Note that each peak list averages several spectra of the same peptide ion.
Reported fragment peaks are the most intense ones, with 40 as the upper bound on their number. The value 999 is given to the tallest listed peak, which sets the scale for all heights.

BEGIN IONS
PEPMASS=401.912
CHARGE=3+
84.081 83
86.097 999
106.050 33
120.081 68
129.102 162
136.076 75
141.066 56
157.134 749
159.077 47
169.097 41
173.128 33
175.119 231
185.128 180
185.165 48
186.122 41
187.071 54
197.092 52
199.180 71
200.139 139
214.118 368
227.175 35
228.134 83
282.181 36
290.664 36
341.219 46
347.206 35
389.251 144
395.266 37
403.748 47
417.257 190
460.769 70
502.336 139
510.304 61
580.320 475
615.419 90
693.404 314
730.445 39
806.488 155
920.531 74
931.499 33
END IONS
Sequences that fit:
1. AIVNLLYGGKR | 99%
Modifications: none; Formula: C55H94N16O14; Theoretical neutral mass: 1202.7135 Da; Share of listed intensity explained: 80%; Taxon: Escherichia coli; Residues the ladder does not order: A1-I2, G8-K10
Identified fragments: y1 = 175.119 | y4 = 417.257 | y5 = 580.320 | y5++ = 290.664 | y6 = 693.404 | y6++ = 347.206 | y7 = 806.488 | y7++ = 403.748 | y8 = 920.531 | y8++ = 460.769 | y9++ = 510.304 | b2 = 185.128 | a2 = 157.134 | internal GK = 186.122 | internal LL-CO = 199.180 | internal NL-CO = 200.139 | internal VN = 214.118 | internal LL = 227.175 | internal NL = 228.134 | internal NLL = 341.219 | K-NH3 immonium = 84.081 | L/I immonium = 86.097 | Y immonium = 136.076

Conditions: The sample material stems from Escherichia coli. Ions fragmented via HCD.